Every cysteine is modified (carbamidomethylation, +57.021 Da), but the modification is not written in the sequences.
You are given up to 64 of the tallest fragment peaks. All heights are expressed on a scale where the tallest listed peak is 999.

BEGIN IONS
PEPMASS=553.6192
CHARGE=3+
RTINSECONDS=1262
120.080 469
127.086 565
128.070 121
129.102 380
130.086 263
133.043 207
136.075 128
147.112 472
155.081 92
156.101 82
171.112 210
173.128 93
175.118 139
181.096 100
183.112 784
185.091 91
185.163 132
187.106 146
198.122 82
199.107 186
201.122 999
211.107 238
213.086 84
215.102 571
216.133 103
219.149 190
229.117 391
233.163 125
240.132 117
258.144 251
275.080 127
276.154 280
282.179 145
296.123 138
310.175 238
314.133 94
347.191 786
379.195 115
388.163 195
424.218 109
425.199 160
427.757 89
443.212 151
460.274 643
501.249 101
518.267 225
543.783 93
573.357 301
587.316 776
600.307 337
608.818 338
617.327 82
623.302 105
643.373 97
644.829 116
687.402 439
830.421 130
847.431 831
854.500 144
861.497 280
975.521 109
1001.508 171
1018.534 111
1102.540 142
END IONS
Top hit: EVVDPTK[Carbamyl]CNLLAEK (0.90)
Mods: carbamylation on K7; Elemental formula: C70H119N19O25S; Theoretical neutral mass: 1657.8345 Da; Share of listed intensity explained: 64%; Bonds covered: 10 of 13; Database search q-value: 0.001; Protein: Alpha-2-HS-glycoprotein (AHSG, P12763); Protein positions: 212-225
Assigned peaks: 201.122 a2, 847.431 y7, 347.191 y3, 460.274 y4, 215.102 int VD, 147.112 y1, 687.402 y6, 229.117 b2, 129.102 y1-H2O, 608.818 y10++, 600.307 y10-NH3++, 573.357 y5, 276.154 y2, 130.086 y1-NH3, 258.144 y2-H2O, 310.175 b3-H2O, 211.107 b2-H2O, 171.112 int PT-CO, 133.043 imm C(cam), 388.163 int CNL, 199.107 int PT, 1001.508 y8-NH3, 425.199 b4-H2O, 443.212 b4, 187.106 int VD-CO, 296.123 int DPT-H2O, 275.080 int CN, 1018.534 y8, 424.218 y7++, 623.302 b6-H2O, 501.249 int CNLL, 181.096 int PT-H2O, 314.133 int DPT, 185.091 int DP-CO, 213.086 int DP

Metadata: The sample comes from Canis lupus lupus. The peptides result from digestion with trypsin. Acquisition instrument: Q Exactive.